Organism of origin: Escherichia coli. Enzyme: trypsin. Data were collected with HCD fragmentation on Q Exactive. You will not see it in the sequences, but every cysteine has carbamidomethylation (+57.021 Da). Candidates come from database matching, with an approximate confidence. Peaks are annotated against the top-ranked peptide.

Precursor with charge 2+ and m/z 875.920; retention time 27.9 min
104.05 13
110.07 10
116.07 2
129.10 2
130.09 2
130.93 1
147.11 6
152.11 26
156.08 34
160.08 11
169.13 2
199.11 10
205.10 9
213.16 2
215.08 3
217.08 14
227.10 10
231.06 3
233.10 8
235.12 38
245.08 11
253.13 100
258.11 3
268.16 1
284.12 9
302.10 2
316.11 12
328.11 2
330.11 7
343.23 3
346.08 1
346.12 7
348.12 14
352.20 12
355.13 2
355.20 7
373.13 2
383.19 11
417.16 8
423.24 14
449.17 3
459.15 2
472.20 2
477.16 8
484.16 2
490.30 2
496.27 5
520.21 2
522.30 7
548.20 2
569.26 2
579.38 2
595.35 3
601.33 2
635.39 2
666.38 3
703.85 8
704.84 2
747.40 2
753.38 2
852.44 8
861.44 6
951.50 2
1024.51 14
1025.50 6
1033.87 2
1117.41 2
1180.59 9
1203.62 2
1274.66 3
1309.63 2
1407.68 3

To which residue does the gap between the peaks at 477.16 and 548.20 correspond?
The difference is 71.04, which corresponds to alanine (A), residue mass 71.04.

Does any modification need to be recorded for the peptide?
Yes. Present: crotonylation on K10.

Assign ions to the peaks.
{"y2": 253.13, "y2-H2O": 235.12, "y1": 156.08, "TD internal": 217.08, "b3": 348.12, "y4": 423.24, "Imm-M": 104.05, "y3": 352.20, "DEA internal": 316.11, "DE internal": 245.08, "DAK[Crotonyl] internal": 383.19, "Imm-H": 110.07, "a2": 205.10, "TDEA internal": 417.16, "b2": 233.10, "b4": 477.16, "TDE internal": 346.12, "y5": 522.30, "b3-H2O": 330.11, "DAK[Crotonyl]L internal": 496.27, "a4": 449.17, "b2-H2O": 215.08, "EAG internal": 258.11, "b5": 548.20, "DEAG internal": 373.13, "b4-H2O": 459.15, "y6": 635.39, "GED internal": 302.10, "LV internal": 213.16, "TDE-H2O internal": 328.11, "a5": 520.21, "AK[Crotonyl] internal": 268.16}

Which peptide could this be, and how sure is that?
MTDEAGEDAK[Crotonyl]LVAVPH (0.90)